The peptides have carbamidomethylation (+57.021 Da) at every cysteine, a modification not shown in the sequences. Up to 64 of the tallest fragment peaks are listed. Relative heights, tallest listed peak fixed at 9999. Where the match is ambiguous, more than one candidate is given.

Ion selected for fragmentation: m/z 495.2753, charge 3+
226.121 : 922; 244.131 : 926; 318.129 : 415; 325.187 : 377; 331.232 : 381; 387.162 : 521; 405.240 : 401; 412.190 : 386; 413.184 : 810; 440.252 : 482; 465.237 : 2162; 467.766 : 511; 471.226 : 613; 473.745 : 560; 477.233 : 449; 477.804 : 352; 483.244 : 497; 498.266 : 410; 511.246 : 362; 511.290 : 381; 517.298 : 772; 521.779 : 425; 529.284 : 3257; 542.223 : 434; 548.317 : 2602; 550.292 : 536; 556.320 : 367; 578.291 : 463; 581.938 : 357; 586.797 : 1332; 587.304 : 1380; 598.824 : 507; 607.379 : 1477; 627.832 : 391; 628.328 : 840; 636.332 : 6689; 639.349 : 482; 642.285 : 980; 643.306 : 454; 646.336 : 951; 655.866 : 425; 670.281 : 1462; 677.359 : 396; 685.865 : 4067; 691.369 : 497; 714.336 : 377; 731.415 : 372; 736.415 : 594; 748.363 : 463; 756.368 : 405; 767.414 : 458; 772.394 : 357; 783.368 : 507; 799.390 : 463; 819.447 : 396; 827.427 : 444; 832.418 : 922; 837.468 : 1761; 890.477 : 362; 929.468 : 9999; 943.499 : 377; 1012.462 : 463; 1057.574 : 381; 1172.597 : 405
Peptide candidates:
1. LVVDKPWEEGALK (0.50)
2. LVVDKPWEEGAIK (0.50)
Mass alone cannot separate the I and L versions.
Neutral mass: 1482.804 Da
Fragment matches (best match):
226.121 : 922 n/a; 244.131 : 926 n/a; 318.129 : 415 n/a; 325.187 : 377 n/a; 331.232 : 381 y3; 387.162 : 521 n/a; 405.240 : 401 n/a; 412.190 : 386 n/a; 413.184 : 810 n/a; 440.252 : 482 n/a; 465.237 : 2162 y8²⁺; 467.766 : 511 n/a; 471.226 : 613 n/a; 473.745 : 560 n/a; 477.233 : 449 n/a; 477.804 : 352 n/a; 483.244 : 497 n/a; 498.266 : 410 n/a; 511.246 : 362 n/a; 511.290 : 381 n/a; 517.298 : 772 y5; 521.779 : 425 n/a; 529.284 : 3257 y9²⁺; 542.223 : 434 int PWEE; 548.317 : 2602 n/a; 550.292 : 536 n/a; 556.320 : 367 n/a; 578.291 : 463 y10-NH3²⁺; 581.938 : 357 n/a; 586.797 : 1332 y10²⁺; 587.304 : 1380 y10²⁺ isotope; 598.824 : 507 n/a; 607.379 : 1477 n/a; 627.832 : 391 n/a; 628.328 : 840 y6-H2O; 636.332 : 6689 y11²⁺; 639.349 : 482 n/a; 642.285 : 980 n/a; 643.306 : 454 n/a; 646.336 : 951 y6; 655.866 : 425 n/a; 670.281 : 1462 int PWEEGA; 677.359 : 396 y12-NH3²⁺; 685.865 : 4067 y12²⁺; 691.369 : 497 n/a; 714.336 : 377 n/a; 731.415 : 372 n/a; 736.415 : 594 n/a; 748.363 : 463 n/a; 756.368 : 405 n/a; 767.414 : 458 n/a; 772.394 : 357 n/a; 783.368 : 507 n/a; 799.390 : 463 n/a; 819.447 : 396 n/a; 827.427 : 444 n/a; 832.418 : 922 y7; 837.468 : 1761 n/a; 890.477 : 362 n/a; 929.468 : 9999 y8; 943.499 : 377 n/a; 1012.462 : 463 n/a; 1057.574 : 381 y9; 1172.597 : 405 y10

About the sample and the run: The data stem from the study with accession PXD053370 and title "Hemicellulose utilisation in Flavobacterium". The sample under study is from Flavobacterium sp. F52. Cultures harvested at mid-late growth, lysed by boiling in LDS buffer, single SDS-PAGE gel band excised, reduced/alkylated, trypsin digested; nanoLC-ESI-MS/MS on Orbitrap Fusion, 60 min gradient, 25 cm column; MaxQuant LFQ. The sample: material: whole cells; medium: minimal A medium with glucose. Protease: trypsin. The experiment used Orbitrap Fusion as its mass spectrometer.